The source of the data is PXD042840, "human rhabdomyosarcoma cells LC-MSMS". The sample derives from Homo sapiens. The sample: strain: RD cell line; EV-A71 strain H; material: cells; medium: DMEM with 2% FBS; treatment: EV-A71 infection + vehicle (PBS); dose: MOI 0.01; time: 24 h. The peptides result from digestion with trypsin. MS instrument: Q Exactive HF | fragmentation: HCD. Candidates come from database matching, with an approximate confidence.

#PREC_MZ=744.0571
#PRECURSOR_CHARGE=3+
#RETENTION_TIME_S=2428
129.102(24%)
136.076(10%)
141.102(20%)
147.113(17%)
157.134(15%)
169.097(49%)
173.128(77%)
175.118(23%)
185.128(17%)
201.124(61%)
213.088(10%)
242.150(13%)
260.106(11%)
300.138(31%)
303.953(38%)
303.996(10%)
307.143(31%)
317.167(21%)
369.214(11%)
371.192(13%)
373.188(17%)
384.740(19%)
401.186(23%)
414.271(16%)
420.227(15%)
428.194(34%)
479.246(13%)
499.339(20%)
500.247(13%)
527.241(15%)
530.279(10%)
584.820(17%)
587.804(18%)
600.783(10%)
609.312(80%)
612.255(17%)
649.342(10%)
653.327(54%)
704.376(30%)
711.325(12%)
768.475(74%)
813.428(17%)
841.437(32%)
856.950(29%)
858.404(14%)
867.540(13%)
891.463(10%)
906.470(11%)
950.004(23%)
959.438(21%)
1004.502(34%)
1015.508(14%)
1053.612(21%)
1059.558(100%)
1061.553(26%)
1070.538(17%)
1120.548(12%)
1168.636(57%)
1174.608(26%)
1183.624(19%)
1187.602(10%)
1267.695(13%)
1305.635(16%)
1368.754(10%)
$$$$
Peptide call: SLMSVSGAETVN(+0.98)GEVPATPVKR (confidence 0.99)
Modifications: deamidation on N12
Elemental formula: C94H160N26O34S
Calculated monoisotopic mass: 2229.1311 Da
Error: +8.2 ppm
Matched intensity: 35%
Bonds covered: 13 of 21
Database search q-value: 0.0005
Protein match: RELT-like protein 1 (RELL1, Q8IUW5)
Protein's organism: Homo sapiens
Neutral mass: 2229.149 Da
Order not fixed by the main ion series: S1-L2, G7-E9, G13-E14, P16-T18, P19-K21
Identified fragments: 175.118 y1; 499.339 y4; 768.475 y7; 384.740 y7++; 867.540 y8; 1053.612 y10; 1168.636 y11; 584.820 y11++; 1267.695 y12; 1368.754 y13; 813.428 y16++; 856.950 y17++; 906.470 y18++; 950.004 y19++; 1015.508 y20++; 201.124 b2; 401.186 b4-H2O; 500.247 b5-H2O; 173.128 a2; 369.214 int. VPAT